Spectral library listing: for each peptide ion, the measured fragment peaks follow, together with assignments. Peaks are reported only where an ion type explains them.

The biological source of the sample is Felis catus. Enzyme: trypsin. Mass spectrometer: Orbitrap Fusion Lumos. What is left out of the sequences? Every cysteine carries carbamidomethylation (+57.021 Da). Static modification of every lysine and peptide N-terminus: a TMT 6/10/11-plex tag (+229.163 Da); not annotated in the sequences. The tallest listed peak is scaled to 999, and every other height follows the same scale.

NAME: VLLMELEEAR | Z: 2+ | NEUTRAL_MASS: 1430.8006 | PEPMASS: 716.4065
m/z (Th), Int., Ion
175.119, 201, y1+
230.170, 999, intact tag
246.156, 335, y2+
301.243, 190, a1+
329.238, 180, b1+
442.322, 217, b2+
555.407, 178, b3+
815.489, 363, b5+
928.572, 224, b6+
1103.576, 269, y9+
Match confidence: 99%

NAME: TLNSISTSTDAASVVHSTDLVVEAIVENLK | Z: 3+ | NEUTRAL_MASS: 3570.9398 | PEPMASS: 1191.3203
m/z (Th), Int., Ion
110.071, 556, imm. H
230.170, 382, intact tag
331.218, 192, b1+
376.276, 478, y1+
441.171, 203, int. HSTD
489.359, 230, y2+
558.344, 229, b3+
603.404, 476, y3+
645.375, 345, b4+
732.446, 598, y4+
758.460, 716, b5+
831.514, 571, y5+
845.492, 449, b6+
907.478, 210, b16++
907.980, 277, b16++ 13C
944.598, 304, y6+
946.541, 252, b7+
950.991, 245, b17++
1015.633, 412, y7+
1059.030, 634, b19++
1059.532, 999, b19++ 13C
1115.574, 249, b20++
1116.074, 447, b20++ 13C
1144.674, 469, y8+
1243.743, 558, y9+
1249.645, 502, b10+
1342.809, 199, y10+
1343.818, 204, y10+ 13C
1391.716, 213, b12+
1460.742, 239, b13-H2O+
1676.893, 186, b15+
Match confidence: 99%